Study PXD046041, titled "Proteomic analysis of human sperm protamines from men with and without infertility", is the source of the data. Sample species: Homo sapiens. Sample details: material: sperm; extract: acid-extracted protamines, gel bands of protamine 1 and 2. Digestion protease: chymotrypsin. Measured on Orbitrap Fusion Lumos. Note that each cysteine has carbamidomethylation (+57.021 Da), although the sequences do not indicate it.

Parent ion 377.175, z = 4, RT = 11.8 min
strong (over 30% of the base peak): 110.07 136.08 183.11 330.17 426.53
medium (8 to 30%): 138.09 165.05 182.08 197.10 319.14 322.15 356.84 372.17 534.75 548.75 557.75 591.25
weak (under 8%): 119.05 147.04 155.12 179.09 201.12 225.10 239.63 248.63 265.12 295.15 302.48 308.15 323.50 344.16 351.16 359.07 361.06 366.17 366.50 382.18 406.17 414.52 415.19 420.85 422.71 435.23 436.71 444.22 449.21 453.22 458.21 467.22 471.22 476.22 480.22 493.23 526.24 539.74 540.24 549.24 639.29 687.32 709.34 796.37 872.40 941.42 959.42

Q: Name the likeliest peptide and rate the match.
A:
1. EVYERTHGQSHY 0.99

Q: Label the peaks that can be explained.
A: y(1) = 182.08 | y(2) = 319.14 | y(3) = 406.17 | y(5) = 591.25 | y(7)++ = 415.19 | y(8)++ = 493.23 | y(9)++ = 557.75 | y(9)+++ = 372.17 | y(10)++ = 639.29 | y(10)+++ = 426.53 | y(9)-H2O++ = 548.75 | y(9)-NH3++ = 549.24 | b(7)-H2O++ = 449.21 | a(2) = 201.12 | internal SH-CO = 197.10 | internal SH = 225.10 | immonium H = 110.07 | immonium Y = 136.08

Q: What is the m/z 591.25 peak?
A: The signal at m/z 591.25 corresponds to y(5), namely the last 5 residues (GQSHY), charge 1+.